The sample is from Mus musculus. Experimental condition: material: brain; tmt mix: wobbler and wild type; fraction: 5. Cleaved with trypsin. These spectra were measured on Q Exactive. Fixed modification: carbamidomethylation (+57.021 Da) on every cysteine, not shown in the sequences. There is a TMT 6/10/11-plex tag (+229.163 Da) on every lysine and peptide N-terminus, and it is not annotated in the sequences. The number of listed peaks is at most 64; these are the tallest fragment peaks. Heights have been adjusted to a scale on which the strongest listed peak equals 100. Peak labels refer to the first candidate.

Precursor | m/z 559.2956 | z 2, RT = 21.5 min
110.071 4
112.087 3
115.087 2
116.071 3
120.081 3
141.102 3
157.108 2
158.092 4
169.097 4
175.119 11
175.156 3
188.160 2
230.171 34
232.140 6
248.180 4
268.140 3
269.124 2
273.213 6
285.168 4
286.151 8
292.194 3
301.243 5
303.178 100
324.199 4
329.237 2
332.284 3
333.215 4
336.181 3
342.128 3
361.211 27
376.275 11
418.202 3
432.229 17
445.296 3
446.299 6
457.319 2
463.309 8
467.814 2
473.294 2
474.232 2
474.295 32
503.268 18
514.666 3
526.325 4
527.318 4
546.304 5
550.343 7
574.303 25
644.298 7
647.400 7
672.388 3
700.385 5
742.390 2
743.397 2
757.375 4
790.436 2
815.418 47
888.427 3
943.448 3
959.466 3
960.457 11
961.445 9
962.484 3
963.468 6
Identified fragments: 175.119 y1 +R | 303.178 y2 +Q | 418.202 y3 +D | 644.298 y5 +PE | 361.211 b1 +M | 474.295 b2 +I | 700.385 b4 +PE | 815.418 b5 +D | 157.108 y1-H2O | 158.092 y1-NH3 | 285.168 y2-H2O | 286.151 y2-NH3 | 333.215 a1 | 446.299 a2 | 342.128 PED internal | 112.087 imm R-NH3 | 230.171 cleaved tag
Best hit: MIPEDQR (prob. 95%)
Modifications: only the fixed ones | Molecular formula: C44[13C]4H81N12[15N]O15S | Calculated monoisotopic mass: 1116.5800 Da | Bonds covered: 5 of 6 | Precursor neutral mass: 1116.577 Da | Order not fixed by the main ion series: P3-E4